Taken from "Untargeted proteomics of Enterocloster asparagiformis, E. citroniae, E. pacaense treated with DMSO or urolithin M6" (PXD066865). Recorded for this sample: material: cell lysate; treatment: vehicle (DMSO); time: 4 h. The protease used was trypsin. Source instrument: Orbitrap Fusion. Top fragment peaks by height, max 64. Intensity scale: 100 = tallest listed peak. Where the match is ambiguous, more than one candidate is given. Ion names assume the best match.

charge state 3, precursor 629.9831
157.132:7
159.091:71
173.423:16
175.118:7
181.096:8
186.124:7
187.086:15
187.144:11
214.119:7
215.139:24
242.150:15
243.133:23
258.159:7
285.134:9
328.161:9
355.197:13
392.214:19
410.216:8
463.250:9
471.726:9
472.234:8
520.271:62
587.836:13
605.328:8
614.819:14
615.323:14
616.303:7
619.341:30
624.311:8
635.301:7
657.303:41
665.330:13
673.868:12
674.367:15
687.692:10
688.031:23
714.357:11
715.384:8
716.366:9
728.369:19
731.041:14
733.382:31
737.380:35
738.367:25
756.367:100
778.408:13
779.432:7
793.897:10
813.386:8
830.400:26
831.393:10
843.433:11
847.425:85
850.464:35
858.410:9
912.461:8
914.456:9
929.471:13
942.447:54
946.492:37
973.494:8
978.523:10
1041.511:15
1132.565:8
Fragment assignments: y4+ at 392.214, y5+ +A at 463.250, y6+ +G at 520.271, y7+ +V at 619.341, y8+ +N at 733.382, y9+ +N at 847.425, y10+ +V at 946.492, y11+ +W at 1132.565, b2+ +HF at 285.134, b6+ at 657.303, b7+ +V at 756.367, b8+ +W at 942.447, b8++ at 471.726, b9+ +V at 1041.511, b11++ +NN at 635.301, y9-NH3+ at 830.400, y10-NH3+ at 929.471, y13-NH3++ at 665.330, y16-NH3++ at 793.897, a7+ at 728.369, a8+ at 914.456, precursor-NH3+++ at 624.311, VN-CO internal at 186.124, VN internal at 214.119, VNN internal at 328.161, W immonium at 159.091
Candidates:
1. HFGSLDVWVNNVGATGSK, very strong
PTMs: none
Calculated monoisotopic mass: 1886.9275 Da
Precursor error: -0.0 ppm
Explained intensity: 59%
Bonds covered: 10 of 17
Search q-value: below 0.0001
Source protein: SDR family oxidoreductase (WMQ36_16795, A0ABV1D9E7)
Organism: Enterocloster hominis
Observed mass: 1886.927 Da